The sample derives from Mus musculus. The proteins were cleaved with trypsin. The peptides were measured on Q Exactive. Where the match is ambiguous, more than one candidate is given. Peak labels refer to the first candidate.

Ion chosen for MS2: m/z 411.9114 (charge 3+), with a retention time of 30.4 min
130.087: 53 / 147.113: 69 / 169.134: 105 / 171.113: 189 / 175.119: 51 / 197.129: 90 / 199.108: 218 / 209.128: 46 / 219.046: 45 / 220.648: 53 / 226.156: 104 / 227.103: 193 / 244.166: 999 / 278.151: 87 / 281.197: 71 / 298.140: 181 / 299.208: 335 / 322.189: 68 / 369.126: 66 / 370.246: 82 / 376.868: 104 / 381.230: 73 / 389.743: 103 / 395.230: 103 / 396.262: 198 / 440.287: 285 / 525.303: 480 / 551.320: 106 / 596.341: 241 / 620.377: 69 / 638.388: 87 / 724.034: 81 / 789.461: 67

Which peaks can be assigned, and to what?
y_1 +K 147.113, y_2 +P 244.166, y_4 +PV 440.287, y_4²⁺ 220.648, y_6 +PT 638.388, b_3 +KAV 299.208, b_4 +P 396.262, b_5 +E 525.303, b_6 +A 596.341, y_1-NH3 130.087, y_2-H2O 226.156, y_6-H2O 620.377, b_3-H2O 281.197, int. VP-CO 169.134, int. AV 171.113, int. VP 197.129, int. PT 199.108, int. PE 227.103, int. PEA 298.140, int. PTPV 395.230

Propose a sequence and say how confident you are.
KAVPEAPTPVPK
Confidence: secure, 99%
Other possibilities: n/a

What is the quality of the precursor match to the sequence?
The deviation from the calculated m/z of 411.9116 is -0.4 ppm.

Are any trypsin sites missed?
The enzyme failed to cut after K1, giving a count of 1.

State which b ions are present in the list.
b3, b4, b5 and b6.

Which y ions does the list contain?
y1, y2, y4 and y6.